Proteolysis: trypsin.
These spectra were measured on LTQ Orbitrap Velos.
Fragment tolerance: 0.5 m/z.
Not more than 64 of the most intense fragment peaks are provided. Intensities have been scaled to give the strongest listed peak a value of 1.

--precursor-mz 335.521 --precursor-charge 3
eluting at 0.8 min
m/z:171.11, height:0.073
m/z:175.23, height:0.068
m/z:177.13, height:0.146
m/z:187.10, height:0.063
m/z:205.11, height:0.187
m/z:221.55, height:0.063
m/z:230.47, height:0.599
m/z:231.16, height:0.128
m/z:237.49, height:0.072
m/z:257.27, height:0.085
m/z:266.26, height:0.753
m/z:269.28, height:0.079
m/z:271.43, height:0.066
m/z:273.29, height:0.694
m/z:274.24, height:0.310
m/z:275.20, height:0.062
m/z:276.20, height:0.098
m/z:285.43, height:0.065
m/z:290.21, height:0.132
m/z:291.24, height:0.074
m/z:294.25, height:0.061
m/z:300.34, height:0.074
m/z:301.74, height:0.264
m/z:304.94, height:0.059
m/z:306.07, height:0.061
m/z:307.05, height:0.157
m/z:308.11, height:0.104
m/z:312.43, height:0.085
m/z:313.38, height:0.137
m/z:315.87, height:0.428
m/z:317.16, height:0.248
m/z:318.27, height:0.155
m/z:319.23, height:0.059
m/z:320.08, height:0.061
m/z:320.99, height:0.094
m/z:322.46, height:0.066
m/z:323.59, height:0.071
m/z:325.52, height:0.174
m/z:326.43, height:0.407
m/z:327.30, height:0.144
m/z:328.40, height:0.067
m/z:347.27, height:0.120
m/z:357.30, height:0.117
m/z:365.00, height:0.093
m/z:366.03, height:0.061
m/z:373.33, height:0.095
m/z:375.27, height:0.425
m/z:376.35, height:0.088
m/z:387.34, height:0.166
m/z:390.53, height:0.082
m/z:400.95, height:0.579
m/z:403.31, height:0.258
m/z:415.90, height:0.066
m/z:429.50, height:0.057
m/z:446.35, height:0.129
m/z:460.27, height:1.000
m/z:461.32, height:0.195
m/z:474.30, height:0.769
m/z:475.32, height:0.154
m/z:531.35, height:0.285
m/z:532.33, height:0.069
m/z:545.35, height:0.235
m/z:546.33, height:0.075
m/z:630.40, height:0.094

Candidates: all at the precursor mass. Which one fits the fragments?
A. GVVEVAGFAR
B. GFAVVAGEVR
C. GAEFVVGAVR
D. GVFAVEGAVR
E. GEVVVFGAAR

B, which is GFAVVAGEVR. b and y ions matched: 3 for A, 16 for B, 4 for C, 8 for D and 4 for E.

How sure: very high, 99%
What each peak is:
- 175.23: y1
- 177.13: a2
- 187.10: b2-H2O
- 205.11: b2
- 266.26: y5(2+)
- 273.29: b6(2+)
- 274.24: y2
- 276.20: b3
- 301.74: b7(2+)
- 315.87: y6(2+)
- 347.27: a4
- 375.27: b4
- 376.35: b4+i
- 400.95: y8(2+)
- 403.31: y3
- 415.90: b9(2+)
- 460.27: y4
- 461.32: y4+i
- 474.30: b5 or y9(2+)
- 531.35: y5
- 532.33: y5+i
- 545.35: b6
- 546.33: b6+i
- 630.40: y6